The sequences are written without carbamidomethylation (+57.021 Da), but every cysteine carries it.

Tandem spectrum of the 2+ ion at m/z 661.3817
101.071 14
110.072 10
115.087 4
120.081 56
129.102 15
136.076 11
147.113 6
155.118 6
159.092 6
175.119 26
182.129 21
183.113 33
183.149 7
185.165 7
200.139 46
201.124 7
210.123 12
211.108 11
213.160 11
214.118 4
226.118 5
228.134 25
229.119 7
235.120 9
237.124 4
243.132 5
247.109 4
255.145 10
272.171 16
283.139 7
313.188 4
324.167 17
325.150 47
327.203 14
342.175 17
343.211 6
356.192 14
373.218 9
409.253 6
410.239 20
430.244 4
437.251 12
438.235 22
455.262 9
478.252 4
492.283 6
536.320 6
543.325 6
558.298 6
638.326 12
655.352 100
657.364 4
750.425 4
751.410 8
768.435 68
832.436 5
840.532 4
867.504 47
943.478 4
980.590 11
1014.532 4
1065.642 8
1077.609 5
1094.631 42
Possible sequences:
  QVNLVLPGQPTR [strong, 95%]
Modifications: none | Formula: C58H100N18O17 | Calculated monoisotopic mass: 1320.7514 Da | Intensity explained: 66% | Protein match: Large ribosomal subunit protein mL50 (mrpl13, Q7S711) | Precursor neutral mass: 1320.749 Da
Peak identities: 175.119 (y(1)), 373.218 (y(3)), 558.298 (y(5)), 655.352 (y(6)), 768.435 (y(7)), 867.504 (y(8)), 980.590 (y(9)), 1094.631 (y(10)), 228.134 (b(2)), 342.175 (b(3)), 455.262 (b(4)), 356.192 (y(3)-17), 638.326 (y(6)-17), 750.425 (y(7)-18), 751.410 (y(7)-17), 1077.609 (y(10)-17), 210.123 (b(2)-18), 211.108 (b(2)-17), 324.167 (b(3)-18), 325.150 (b(3)-17), 437.251 (b(4)-18), 438.235 (b(4)-17), 536.320 (b(5)-18), 101.071 (a(1)), 200.139 (a(2)), 185.165 (internal LV-28), 213.160 (internal LV), 214.118 (internal VN), 226.118 (internal QP), 283.139 (internal PGQ), 327.203 (internal VNL)

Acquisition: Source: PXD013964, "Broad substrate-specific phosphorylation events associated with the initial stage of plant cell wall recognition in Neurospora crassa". The sample was sourced from Neurospora crassa. The sample: strain: FGSC 2489; genotype: wild type; medium: Vogel's salts, pre-grown on 2% sucrose; treatment: glucomannodextrins; dose: 2 mM; time: 2 minute. Cleaved with trypsin. For these measurements the instrument was Q Exactive.